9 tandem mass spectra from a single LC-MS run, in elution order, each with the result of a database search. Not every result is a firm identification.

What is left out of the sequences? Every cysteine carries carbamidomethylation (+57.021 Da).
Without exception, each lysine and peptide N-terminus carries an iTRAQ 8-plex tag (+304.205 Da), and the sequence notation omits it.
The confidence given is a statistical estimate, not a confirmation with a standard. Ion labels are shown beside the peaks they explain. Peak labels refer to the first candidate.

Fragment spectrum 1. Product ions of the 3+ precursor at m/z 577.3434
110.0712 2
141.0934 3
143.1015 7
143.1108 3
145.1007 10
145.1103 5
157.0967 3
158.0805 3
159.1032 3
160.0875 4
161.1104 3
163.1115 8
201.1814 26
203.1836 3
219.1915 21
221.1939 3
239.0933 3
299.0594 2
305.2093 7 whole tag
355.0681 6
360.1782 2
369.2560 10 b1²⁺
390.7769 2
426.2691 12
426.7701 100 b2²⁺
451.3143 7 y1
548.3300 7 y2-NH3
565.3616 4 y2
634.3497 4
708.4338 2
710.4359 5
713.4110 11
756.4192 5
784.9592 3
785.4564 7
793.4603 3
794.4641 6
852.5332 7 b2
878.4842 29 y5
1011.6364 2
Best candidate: KDPSENK 95%
Bond coverage: 4 of 6

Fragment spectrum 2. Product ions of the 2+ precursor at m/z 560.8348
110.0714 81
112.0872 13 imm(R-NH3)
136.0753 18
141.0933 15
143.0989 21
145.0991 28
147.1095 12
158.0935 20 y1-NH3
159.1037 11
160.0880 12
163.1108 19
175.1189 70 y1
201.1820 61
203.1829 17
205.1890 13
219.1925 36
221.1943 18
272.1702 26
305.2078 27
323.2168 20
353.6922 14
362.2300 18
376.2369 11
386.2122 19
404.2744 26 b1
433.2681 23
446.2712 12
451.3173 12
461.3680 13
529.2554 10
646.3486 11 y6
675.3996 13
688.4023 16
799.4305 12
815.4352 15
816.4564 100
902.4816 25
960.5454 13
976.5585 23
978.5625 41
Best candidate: VAPTTTAR 40% / GIGLETAR 15%

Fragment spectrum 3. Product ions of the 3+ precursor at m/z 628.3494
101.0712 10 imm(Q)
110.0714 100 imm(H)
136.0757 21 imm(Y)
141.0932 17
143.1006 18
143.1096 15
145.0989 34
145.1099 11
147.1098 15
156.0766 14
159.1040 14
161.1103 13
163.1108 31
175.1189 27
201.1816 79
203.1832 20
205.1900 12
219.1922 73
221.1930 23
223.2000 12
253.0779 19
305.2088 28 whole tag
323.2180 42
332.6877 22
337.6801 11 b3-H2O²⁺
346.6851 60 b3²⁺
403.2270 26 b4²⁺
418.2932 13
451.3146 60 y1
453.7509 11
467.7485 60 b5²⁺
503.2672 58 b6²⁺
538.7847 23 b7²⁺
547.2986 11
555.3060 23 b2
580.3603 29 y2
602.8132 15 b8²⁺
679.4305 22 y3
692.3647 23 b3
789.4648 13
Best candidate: YSHLEAAQVEK 99%
Bond coverage: 9 of 10

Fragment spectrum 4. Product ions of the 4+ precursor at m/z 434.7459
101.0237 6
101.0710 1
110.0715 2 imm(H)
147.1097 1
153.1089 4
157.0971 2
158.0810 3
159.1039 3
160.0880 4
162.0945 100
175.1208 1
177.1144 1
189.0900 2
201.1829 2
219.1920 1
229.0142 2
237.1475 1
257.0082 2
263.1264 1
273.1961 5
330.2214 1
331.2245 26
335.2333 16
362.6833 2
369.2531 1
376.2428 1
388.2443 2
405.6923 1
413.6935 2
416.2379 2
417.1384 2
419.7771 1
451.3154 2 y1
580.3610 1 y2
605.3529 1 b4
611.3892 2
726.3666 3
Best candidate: TAAGWDHIEK 90%
Bond coverage: 3 of 9

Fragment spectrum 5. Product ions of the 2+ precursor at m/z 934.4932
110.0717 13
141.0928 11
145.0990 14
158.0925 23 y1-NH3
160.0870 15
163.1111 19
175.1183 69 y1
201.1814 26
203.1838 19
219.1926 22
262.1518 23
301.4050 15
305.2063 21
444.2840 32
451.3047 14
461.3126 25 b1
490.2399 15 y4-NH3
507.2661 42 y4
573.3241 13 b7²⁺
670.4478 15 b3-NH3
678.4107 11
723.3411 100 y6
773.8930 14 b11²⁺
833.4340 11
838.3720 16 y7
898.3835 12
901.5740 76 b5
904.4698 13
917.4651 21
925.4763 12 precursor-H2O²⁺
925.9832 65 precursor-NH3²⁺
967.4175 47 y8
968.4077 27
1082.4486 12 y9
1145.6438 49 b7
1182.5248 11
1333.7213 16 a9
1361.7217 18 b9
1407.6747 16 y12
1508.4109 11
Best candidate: RLIVDEDSEQGFR 99%
Bond coverage: 8 of 12

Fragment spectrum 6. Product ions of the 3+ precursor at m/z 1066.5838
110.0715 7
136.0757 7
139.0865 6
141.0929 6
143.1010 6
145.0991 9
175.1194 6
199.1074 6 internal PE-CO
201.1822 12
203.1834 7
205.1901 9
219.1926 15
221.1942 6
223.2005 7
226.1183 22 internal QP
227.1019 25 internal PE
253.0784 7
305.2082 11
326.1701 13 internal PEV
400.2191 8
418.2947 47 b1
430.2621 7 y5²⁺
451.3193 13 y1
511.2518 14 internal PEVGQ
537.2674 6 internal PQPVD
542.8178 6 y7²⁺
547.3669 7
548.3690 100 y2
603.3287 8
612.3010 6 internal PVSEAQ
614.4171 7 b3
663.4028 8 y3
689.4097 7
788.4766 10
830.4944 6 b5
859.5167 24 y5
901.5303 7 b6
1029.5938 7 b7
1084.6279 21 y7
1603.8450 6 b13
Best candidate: LPVSEAQSTIDSAPEVGQPQPVDPK 90%
Bond coverage: 11 of 24

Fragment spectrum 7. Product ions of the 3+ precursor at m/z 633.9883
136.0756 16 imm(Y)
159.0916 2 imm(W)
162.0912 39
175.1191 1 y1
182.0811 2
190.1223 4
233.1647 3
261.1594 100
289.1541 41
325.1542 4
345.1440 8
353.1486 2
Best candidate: EWRDILDQYSDR 60%

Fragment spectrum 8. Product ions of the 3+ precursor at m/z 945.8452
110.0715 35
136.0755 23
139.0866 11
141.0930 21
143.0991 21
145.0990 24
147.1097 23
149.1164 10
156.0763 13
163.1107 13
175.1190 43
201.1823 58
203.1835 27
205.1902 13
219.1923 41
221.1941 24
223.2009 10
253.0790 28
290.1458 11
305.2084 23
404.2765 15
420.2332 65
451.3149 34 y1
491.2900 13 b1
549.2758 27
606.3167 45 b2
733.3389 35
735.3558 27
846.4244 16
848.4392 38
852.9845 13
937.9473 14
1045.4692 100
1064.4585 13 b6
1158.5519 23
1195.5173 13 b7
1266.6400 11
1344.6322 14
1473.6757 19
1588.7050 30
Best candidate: WDPDMDMIVVSEETKK 90%
Bond coverage: 5 of 15

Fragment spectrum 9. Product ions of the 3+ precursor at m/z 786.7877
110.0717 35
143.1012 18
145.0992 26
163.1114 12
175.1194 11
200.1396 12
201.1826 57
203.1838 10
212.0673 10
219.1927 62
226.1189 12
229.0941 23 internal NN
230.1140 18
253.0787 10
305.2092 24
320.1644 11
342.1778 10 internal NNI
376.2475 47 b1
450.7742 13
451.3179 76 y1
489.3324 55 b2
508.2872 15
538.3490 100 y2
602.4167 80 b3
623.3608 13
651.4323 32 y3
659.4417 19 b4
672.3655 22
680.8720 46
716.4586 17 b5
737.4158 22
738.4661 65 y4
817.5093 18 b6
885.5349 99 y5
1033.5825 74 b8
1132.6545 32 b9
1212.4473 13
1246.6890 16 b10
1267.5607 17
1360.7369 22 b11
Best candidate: ALIGGTTDVNNIFSLSK 99%
Bond coverage: 15 of 16

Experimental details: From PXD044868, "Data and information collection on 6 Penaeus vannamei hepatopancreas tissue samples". Taxonomy: Penaeus vannamei. Experimental condition: material: hepatopancreas; treatment: white spot syndrome virus infection; time: 12 h post infection. The protein sample was treated with trypsin for digestion. Which instrument? Q Exactive HF.